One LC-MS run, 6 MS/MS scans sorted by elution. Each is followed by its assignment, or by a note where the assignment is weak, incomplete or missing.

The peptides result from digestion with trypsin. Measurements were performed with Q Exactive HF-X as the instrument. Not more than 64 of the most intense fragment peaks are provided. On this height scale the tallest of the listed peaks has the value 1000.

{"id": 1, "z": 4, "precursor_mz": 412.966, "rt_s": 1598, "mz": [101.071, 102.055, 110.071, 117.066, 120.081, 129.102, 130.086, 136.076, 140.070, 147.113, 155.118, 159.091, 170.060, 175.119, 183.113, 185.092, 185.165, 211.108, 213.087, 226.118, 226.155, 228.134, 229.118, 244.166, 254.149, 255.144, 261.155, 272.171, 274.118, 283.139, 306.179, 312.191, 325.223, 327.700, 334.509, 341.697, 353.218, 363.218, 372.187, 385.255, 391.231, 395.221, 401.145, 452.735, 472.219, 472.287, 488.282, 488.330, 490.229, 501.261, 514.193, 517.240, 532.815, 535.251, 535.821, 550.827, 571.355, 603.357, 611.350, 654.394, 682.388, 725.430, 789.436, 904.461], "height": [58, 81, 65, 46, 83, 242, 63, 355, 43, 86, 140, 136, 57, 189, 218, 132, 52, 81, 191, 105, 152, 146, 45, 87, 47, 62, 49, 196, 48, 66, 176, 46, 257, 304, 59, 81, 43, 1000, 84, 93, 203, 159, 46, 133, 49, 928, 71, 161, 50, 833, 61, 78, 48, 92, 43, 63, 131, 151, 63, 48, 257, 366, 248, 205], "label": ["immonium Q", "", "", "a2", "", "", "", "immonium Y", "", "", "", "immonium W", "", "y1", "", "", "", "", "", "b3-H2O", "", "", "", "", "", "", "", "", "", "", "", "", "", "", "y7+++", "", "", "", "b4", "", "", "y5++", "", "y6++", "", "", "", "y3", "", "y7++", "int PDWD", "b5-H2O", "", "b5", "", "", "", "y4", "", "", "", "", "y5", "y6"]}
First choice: GSVQYLPDWDK[+57.0215]KR
Est. probability: 0.40
Not ruled out: GSVQYLPDWDKK[+57.0215]R (0.35); something unlisted (0.25)

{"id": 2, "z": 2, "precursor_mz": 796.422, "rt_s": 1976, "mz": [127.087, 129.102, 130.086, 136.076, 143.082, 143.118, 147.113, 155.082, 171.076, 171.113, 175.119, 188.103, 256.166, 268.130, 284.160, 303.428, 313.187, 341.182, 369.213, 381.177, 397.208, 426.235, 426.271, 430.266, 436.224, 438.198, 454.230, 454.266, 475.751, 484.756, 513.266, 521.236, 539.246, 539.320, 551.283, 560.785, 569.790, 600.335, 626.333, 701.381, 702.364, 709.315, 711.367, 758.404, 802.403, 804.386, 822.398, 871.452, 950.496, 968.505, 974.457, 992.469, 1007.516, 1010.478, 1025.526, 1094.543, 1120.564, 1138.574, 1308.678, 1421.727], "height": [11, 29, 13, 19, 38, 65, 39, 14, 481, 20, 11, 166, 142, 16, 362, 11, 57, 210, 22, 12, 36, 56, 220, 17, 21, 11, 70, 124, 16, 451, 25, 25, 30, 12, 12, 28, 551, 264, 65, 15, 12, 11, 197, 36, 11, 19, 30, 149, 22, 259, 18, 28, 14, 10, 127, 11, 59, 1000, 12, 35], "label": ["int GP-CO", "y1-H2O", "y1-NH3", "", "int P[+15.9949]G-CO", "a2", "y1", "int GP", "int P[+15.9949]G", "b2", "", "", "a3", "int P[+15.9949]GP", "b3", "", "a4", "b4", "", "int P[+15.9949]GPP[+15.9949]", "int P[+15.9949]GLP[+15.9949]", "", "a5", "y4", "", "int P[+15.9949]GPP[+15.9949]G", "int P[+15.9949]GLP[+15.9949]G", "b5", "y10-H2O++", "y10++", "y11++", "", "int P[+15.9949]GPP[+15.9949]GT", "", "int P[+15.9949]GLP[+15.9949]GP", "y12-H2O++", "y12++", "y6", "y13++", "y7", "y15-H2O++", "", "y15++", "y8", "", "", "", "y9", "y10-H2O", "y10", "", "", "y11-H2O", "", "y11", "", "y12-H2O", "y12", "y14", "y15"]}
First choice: GIP[+15.9949]GLP[+15.9949]GPP[+15.9949]GTP[+15.9949]GPSVK
Est. probability: 0.75
Not ruled out: something unlisted (0.25)

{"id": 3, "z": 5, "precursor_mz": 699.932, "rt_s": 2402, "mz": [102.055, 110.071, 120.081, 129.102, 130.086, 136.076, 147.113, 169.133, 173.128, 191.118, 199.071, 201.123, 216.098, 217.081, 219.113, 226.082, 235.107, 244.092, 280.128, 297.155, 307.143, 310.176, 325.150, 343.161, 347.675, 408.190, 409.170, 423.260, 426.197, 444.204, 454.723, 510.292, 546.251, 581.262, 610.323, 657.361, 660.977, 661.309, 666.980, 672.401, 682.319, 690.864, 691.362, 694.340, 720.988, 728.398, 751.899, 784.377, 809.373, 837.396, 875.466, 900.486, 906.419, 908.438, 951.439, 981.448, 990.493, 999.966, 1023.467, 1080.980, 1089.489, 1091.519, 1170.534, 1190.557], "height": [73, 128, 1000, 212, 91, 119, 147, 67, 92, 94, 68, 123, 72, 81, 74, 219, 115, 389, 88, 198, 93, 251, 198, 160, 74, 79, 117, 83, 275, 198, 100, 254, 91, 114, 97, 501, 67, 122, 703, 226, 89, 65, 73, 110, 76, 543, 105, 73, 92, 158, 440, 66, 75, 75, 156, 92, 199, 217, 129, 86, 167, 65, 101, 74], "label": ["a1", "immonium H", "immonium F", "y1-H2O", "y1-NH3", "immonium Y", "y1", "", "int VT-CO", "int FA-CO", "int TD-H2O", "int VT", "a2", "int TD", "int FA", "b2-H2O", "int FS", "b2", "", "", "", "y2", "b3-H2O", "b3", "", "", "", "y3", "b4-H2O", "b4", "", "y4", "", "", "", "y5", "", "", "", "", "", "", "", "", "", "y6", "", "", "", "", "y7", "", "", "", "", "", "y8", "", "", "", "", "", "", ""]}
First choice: ENVTPEEQHKGTSVDGHSLASSNTDFAFSLYK
Est. probability: 0.90
Intensity explained: 59%
Residues the ladder does not order: E1-N2, P5-T24

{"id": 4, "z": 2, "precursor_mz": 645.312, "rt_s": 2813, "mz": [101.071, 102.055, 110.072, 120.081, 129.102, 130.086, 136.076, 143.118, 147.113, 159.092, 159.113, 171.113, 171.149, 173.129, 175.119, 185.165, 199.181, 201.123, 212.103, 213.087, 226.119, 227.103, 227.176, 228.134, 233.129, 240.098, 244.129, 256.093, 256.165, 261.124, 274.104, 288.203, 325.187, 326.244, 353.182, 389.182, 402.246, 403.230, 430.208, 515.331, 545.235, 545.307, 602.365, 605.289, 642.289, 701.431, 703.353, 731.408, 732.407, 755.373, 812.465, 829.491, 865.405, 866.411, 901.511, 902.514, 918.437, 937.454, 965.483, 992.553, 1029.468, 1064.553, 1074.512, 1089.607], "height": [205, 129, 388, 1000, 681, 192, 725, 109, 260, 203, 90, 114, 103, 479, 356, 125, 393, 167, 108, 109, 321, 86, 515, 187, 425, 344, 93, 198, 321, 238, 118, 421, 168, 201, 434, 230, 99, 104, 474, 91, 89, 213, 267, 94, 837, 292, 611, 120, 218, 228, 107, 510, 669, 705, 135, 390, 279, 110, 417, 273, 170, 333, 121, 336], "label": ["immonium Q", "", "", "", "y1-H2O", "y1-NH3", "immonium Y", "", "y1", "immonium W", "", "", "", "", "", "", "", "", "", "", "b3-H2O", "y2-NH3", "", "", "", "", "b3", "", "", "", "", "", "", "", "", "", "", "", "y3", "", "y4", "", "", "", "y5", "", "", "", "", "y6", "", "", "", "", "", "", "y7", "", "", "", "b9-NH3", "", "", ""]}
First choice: GSVQYLPDWD[-18.0106]K
Est. probability: 0.80
Not ruled out: something unlisted (0.20)

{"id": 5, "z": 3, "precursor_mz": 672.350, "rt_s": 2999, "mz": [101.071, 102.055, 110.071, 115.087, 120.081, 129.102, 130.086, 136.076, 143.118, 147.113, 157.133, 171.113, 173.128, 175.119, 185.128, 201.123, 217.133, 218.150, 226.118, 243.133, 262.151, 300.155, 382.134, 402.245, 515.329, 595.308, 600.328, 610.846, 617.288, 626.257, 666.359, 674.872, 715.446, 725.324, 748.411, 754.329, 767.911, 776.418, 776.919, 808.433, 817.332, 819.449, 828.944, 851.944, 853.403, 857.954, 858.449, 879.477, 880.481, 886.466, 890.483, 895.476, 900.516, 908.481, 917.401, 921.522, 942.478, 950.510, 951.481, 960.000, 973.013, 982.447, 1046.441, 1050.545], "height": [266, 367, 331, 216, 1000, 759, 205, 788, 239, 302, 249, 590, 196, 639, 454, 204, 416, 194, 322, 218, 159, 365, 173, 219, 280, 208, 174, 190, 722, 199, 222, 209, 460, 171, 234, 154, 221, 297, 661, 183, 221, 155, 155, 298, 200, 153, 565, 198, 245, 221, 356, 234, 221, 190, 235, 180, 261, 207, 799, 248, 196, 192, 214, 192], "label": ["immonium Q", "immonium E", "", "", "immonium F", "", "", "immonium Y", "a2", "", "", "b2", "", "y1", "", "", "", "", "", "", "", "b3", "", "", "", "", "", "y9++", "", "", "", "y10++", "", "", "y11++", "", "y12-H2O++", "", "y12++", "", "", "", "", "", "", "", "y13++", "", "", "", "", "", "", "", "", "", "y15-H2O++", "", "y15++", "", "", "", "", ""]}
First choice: LGEYGFQNE[+57.0215]LIVRYTR
Est. probability: 0.65
Not ruled out: something unlisted (0.35)

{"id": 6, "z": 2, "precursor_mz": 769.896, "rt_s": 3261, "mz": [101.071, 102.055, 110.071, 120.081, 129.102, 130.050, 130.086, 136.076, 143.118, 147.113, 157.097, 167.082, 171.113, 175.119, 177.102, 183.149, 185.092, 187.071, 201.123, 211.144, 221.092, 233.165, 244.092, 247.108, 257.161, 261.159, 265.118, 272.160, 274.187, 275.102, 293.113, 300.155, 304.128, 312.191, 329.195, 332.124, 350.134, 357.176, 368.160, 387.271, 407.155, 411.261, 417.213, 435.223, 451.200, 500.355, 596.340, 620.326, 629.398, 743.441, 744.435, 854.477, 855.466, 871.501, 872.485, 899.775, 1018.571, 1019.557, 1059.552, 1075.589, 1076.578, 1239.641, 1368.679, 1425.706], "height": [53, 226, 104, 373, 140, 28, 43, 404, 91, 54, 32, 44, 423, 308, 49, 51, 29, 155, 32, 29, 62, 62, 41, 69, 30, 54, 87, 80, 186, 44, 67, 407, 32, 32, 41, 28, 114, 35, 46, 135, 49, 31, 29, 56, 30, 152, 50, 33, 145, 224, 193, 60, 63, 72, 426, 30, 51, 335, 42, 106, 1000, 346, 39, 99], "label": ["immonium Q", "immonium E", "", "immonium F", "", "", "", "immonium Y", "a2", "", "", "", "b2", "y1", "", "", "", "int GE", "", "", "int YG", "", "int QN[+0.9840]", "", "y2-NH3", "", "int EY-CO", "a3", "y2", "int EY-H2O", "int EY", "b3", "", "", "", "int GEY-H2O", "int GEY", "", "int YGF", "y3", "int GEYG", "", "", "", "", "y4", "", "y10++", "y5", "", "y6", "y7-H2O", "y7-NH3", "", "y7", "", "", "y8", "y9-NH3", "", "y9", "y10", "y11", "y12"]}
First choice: LGEYGFQN[+0.9840]ELIVR
Est. probability: 0.60
Not ruled out: LGEYGFQ[+0.9840]NELIVR (0.40)